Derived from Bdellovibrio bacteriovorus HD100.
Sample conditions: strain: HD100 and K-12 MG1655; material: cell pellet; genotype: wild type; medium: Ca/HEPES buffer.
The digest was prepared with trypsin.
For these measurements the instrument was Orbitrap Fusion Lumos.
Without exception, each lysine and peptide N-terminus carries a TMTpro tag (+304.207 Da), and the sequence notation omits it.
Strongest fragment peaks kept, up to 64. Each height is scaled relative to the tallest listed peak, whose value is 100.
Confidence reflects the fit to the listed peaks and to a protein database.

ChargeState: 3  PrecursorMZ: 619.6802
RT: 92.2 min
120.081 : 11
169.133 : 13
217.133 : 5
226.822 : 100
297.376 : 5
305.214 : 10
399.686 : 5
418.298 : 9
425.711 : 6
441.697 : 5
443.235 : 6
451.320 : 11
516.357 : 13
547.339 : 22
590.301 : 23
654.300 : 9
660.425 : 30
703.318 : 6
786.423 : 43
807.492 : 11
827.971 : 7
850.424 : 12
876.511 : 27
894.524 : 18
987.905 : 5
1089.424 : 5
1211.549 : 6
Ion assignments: y6 654.30; y8 +PV 850.42; y8^2 425.71; b1 +I 418.30; b2 +E 547.34; b3 +L 660.43; b4 +F 807.49; b5 +S 894.52; y5-64 443.24; y8-64 786.42; y11-18^2 590.30; b5-18 876.51; Imm-F 120.08; tag ion 305.21
Sequence: IELFSIPVFGAGM(ox)R
Match confidence: 0.99
PTMs: oxidation on M13 | Molecular formula: C80[13C]7H138N18[15N]2O22S | Calculated monoisotopic mass: 1856.0191 Da | Error: -0.2 ppm | Intensity explained: 56% | Bond coverage: 7 of 13 | Protein match: Putative lysophosphatidic acid acyltransferase (Bd1844, Q6MM04) | Measured neutral mass: 1856.019 Da | Stretches of unproven order: P7-V8, F9-R14